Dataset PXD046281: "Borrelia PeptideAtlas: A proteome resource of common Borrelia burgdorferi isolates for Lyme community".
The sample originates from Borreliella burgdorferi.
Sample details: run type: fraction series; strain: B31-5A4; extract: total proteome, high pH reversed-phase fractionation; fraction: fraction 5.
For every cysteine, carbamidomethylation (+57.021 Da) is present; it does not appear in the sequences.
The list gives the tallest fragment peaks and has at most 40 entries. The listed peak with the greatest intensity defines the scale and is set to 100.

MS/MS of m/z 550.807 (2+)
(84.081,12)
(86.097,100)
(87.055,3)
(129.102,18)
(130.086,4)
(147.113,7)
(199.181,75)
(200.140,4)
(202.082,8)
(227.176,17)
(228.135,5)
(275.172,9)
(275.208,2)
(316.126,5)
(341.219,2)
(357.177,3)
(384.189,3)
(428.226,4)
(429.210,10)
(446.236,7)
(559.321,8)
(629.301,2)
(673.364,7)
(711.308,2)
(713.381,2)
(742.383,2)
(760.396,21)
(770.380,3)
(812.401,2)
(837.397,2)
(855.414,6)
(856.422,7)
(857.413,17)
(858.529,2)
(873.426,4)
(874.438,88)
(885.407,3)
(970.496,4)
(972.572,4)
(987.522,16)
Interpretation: not identified
Precursor neutral mass: 1099.599 Da